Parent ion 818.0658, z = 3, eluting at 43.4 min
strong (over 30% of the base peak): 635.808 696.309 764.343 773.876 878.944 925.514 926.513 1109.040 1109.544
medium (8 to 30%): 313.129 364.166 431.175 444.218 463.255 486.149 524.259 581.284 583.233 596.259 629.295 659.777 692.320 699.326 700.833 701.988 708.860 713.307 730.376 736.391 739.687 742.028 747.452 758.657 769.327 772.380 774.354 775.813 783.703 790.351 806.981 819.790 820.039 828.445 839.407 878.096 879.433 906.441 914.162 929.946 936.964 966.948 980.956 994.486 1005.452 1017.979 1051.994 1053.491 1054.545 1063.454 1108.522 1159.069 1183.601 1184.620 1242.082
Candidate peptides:
- HVLAC(cam)DPLPHEEEPSEVPQLR (probable)
Modifications: carbamidomethylation on C5
Theoretical neutral mass: 2451.1853 Da
Precursor error: -3.9 ppm
Matched intensity: 37%
Bond coverage: 10 of 20
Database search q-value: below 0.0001
Organism: Homo sapiens
Neutral mass: 2451.176 Da
Specificity: one end was not made by the enzyme
Order not fixed by the main ion series: A4-C5, P7-L8, P9-E11, S15-R21
Annotation: 463.255 [y8 2+], 581.284 [b5], 696.309 [b6], 764.343 [b13 2+], 772.380 [y20 3+], 773.876 [y13 2+], 828.445 [y7], 878.944 [y15 2+], 906.441 [b8], 925.514 [y8], 1051.994 [y18 2+], 1054.545 [y9], 1108.522 [y19 2+], 1183.601 [y10]

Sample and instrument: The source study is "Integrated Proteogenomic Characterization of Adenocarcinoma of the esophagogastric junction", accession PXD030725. Sample species: Homo sapiens. The sample: material: esophagogastric junction tissue. Cleavage enzyme: trypsin. For these measurements the instrument was autoflex.